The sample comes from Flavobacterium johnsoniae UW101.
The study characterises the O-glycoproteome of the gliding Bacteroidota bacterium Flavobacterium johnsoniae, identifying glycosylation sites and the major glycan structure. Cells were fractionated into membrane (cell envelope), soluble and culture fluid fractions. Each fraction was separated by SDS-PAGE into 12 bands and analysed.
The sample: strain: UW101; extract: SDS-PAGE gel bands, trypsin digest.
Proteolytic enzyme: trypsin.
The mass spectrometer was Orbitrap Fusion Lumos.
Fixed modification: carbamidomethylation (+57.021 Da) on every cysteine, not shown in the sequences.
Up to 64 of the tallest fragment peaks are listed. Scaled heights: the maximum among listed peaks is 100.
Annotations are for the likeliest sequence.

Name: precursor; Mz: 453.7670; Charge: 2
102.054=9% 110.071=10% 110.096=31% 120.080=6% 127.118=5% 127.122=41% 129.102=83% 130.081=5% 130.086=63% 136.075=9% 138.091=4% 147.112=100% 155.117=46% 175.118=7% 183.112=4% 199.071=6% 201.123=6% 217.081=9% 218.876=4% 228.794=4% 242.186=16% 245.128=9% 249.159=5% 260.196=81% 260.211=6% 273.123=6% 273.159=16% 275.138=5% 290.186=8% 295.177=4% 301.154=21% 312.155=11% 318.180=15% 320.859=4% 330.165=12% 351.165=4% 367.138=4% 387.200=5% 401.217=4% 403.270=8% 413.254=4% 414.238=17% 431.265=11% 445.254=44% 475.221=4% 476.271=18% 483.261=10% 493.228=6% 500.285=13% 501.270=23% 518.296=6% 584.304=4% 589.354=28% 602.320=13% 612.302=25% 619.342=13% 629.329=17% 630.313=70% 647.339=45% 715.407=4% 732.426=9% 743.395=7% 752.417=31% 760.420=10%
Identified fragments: 147.112 y(1) +K, 260.196 y(2) +L, 476.271 y(4) +SE, 589.354 y(5) +I, 295.177 y(5)++, 752.417 y(6) +Y, 155.117 b(1) +(+26.02)-K, 318.180 b(2) +Y, 431.265 b(3) +I, 518.296 b(4) +S, 647.339 b(5) +E, 760.420 b(6) +L, 129.102 y(1)-H2O, 130.086 y(1)-NH3, 242.186 y(2)-H2O, 301.154 b(2)-NH3, 413.254 b(3)-H2O, 414.238 b(3)-NH3, 500.285 b(4)-H2O, 501.270 b(4)-NH3, 629.329 b(5)-H2O, 630.313 b(5)-NH3, 743.395 b(6)-NH3, 127.122 a(1), 290.186 a(2), 403.270 a(3), 619.342 a(5), 732.426 a(6), 445.254 parent-NH3++, 183.112 IS-H2O internal, 199.071 SE-H2O internal, 201.123 IS internal, 217.081 SE internal, 312.155 ISE-H2O internal, 330.165 ISE internal, 493.228 YISE internal, 102.054 imm(E), 136.075 imm(Y)
Likeliest peptide: (+26.02)-KYISELK [0.90]
Calculated monoisotopic mass: 905.5222 Da | Explained intensity: 82% | Bond coverage: 6 of 6 | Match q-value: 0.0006 | From protein: 3-methyl-2-oxobutanoate dehydrogenase (2-methylpropanoyl-transferring) (Fjoh_4512, A5FBA2) | Position in protein: 388-394